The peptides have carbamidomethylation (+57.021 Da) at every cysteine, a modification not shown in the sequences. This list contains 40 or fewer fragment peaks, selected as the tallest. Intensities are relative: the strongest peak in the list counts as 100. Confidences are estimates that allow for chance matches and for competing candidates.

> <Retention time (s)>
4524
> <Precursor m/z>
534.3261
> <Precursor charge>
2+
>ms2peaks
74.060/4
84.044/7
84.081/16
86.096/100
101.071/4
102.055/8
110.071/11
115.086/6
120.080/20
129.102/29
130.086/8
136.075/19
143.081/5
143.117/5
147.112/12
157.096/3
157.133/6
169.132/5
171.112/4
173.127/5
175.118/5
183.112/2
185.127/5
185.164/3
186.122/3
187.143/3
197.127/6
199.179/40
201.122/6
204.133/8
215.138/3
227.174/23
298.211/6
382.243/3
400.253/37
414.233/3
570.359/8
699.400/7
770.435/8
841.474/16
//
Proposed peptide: LLAAEGLPVGK [0.99]
Modified residues: none
Elemental formula: C49H86N12O14
Precursor mass error: -0.9 ppm
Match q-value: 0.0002
Residues the ladder does not order: G6-L7, P8-V9
Peak assignments: 84.044 immonium E-H2O | 84.081 immonium K-NH3 | 86.096 immonium L/I | 102.055 immonium E | 115.086 int AA-CO | 129.102 y1-H2O | 130.086 y1-NH3 | 143.081 int AA | 143.117 int GL-CO | 147.112 y1 | 157.096 int VG | 157.133 int LA-CO | 169.132 int PV-CO | 171.112 int GL | 185.127 int LA | 186.122 y2-H2O | 197.127 int PV | 199.179 a2 | 204.133 y2 | 227.174 b2 | 298.211 b3 | 382.243 y4-H2O | 400.253 y4 | 570.359 y6 | 699.400 y7 | 770.435 y8 | 841.474 y9

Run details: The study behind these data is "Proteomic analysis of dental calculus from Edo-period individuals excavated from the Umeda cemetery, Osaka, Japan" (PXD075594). Experimental condition: organism: Homo sapiens; material: dental calculus (archaeological). The protease here was trypsin. Setup: Q Exactive Plus, HCD.